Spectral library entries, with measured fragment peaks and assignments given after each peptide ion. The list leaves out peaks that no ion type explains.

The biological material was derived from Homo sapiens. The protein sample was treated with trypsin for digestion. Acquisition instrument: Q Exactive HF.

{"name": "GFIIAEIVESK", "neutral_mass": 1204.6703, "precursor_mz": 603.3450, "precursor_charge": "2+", "msms": [[147.113, 20, "y1"], [177.102, 98, "a2"], [205.096, 79, "b2"], [234.145, 48, "y2"], [314.171, 71, "internal IAE"], [318.183, 59, "b3"], [342.204, 8, "internal EIV"], [345.179, 45, "y3-H2O"], [363.188, 33, "y3"], [413.236, 23, "internal AEIV"], [462.252, 41, "y4"], [575.337, 24, "y5"], [704.387, 26, "y6"], [775.423, 100, "y7"], [888.503, 57, "y8"]]}
ID confidence: 0.99

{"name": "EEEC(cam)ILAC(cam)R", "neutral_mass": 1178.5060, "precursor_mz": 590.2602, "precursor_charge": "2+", "msms": [[158.093, 9, "y1-NH3"], [175.118, 54, "y1"], [231.098, 38, "a2"], [241.082, 69, "b2-H2O"], [259.092, 25, "b2"], [290.081, 23, "internal EC(cam)"], [318.122, 17, "y2-NH3"], [335.147, 27, "y2"], [370.127, 30, "b3-H2O"], [406.186, 100, "y3"], [502.242, 12, "y4-NH3"], [530.150, 12, "b4-H2O"], [632.358, 80, "y5"], [792.384, 59, "y6"], [921.425, 48, "y7"]]}
ID confidence: 0.99

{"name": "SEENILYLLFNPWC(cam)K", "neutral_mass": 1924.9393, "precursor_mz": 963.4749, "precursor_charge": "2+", "msms": [[147.112, 11, "y1"], [159.091, 13, "Imm-W"], [189.087, 19, "a2"], [200.140, 8, "internal NI-CO"], [212.103, 6, "internal NP"], [217.082, 38, "b2"], [226.083, 10, "internal EN-H2O"], [227.174, 5, "internal IL"], [228.133, 12, "internal NI"], [244.091, 22, "internal EN"], [262.117, 5, "internal FN"], [277.155, 10, "internal LY"], [284.138, 14, "internal PW"], [289.133, 6, "y2-H2O"], [307.142, 48, "y2"], [328.113, 5, "b3-H2O"], [339.167, 5, "internal ENI-H2O"], [341.220, 6, "internal NIL"], [346.123, 16, "b3"], [357.177, 10, "internal ENI"], [390.240, 11, "internal ILY"], [442.158, 7, "b4-H2O"], [443.140, 8, "b4-NH3"], [460.166, 28, "b4"], [493.219, 14, "y3"], [545.255, 12, "a5"], [555.238, 8, "b5-H2O"], [556.227, 14, "b5-NH3"], [572.264, 5, "y4-H2O"], [573.252, 27, "b5"], [590.270, 100, "y4"], [669.309, 7, "b6-NH3"], [687.299, 9, "y5-NH3"], [704.325, 27, "y5"], [851.386, 27, "y6"], [1077.552, 21, "y8"], [1240.622, 19, "y9"], [1353.718, 15, "y10"]]}
ID confidence: 0.99